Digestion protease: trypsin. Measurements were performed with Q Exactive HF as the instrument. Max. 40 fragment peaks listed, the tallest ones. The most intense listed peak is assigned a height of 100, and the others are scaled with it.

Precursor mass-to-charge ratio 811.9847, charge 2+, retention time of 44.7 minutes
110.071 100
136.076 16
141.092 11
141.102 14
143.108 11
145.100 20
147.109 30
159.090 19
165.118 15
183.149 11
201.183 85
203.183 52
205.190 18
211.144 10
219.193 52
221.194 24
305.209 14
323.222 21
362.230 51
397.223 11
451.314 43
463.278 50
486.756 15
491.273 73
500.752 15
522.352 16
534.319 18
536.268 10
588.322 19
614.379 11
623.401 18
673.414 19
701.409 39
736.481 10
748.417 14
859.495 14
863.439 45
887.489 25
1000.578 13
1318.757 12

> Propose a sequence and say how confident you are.
  [iTRAQ8plex]-GEPIWLTAK[iTRAQ8plex] | very high

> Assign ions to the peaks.
y1 +K[iTRAQ8plex] at 451.314, y2 +A at 522.352, y3 +T at 623.401, y4 +L at 736.481, b1 +[iTRAQ8plex]-G at 362.230, b2 +E at 491.273, b3 +P at 588.322, b4 +I at 701.409, b5 +W at 887.489, b6 +L at 1000.578, a2 at 463.278, a4 at 673.414, a5 at 859.495, int PIW at 397.223, Imm-W at 159.090, cleaved tag at 305.209

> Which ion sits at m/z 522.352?
For m/z 522.352, the assignment is y2: the last 2 residues (AK), charge 1+.

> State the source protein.
Alkaline phosphodiesterase I (ENPP1, A0A452FZ57), residues 303 to 311; number of other genes with the same peptide: 6.